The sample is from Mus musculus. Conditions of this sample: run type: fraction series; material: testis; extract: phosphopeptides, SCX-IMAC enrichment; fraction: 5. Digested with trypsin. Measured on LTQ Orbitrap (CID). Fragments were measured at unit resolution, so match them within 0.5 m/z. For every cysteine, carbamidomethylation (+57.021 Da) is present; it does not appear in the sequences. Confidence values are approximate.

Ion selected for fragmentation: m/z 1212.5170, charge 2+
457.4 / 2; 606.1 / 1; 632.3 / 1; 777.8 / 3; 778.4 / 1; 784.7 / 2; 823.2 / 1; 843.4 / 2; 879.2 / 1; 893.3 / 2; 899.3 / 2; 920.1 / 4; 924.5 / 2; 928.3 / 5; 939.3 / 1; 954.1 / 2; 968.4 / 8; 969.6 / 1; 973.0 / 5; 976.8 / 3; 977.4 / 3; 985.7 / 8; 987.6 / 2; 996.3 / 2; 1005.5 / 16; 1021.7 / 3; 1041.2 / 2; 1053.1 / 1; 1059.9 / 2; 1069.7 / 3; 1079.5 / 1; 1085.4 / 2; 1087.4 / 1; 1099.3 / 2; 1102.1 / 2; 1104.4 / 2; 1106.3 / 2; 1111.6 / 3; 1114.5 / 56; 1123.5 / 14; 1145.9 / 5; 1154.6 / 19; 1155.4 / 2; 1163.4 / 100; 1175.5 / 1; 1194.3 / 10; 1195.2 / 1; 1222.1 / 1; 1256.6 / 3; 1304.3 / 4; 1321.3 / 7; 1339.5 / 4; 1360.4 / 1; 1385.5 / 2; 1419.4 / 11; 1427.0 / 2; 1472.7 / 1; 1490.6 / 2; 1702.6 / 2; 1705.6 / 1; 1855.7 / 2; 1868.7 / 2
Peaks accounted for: 1005.5 (y10), 977.4 (y18 2+), 1419.4 (b12), 843.4 (y8-H2O), 1855.7 (y18-H3PO4), 928.3 (y18-H3PO4 2+), 968.4 (y18-H2O 2+), 893.3 (b8-H3PO4), 1321.3 (b12-H3PO4), 1163.4 (p-H3PO4 2+)
Hits: {"LLEDS(ph)ES(ph)GEEAVGSNGSSLQKK": "very likely"}
Monoisotopic mass: 2423.0142 Da
Error: +2.2 ppm
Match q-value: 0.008
Order not shown by the fragments: L1-D4, S5-V12, G13-K22